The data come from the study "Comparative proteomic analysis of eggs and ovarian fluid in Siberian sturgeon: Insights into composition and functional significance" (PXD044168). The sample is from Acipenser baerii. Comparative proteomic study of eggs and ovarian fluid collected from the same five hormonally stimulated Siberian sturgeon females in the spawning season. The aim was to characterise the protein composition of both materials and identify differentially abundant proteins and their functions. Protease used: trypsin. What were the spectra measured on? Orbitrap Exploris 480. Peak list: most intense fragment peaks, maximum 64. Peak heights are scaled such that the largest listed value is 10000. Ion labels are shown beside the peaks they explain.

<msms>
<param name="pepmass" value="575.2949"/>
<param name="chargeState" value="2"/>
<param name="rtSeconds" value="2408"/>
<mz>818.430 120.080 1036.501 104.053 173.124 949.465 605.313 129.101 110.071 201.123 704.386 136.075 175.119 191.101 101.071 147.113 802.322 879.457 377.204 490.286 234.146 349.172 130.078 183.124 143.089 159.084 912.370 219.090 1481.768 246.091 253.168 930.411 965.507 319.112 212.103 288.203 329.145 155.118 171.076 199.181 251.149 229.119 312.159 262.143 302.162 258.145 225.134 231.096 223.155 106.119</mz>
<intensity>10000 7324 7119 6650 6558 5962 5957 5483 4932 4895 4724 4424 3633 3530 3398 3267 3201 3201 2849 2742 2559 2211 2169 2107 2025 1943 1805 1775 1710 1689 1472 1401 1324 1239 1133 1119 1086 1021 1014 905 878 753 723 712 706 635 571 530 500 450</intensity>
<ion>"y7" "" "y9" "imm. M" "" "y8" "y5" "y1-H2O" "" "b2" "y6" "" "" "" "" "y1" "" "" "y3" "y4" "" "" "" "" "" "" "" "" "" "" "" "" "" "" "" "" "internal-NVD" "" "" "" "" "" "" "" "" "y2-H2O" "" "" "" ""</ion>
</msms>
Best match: LSMNVDLTEK
Certainty: almost certain
Next best: none in contention
Modifications: none; Calculated monoisotopic mass: 1148.5747 Da; Precursor error: +0.5 ppm; Bonds covered: 8 of 9; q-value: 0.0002; Precursor neutral mass: 1148.575 Da; Order not fixed by the main ion series: T8-E9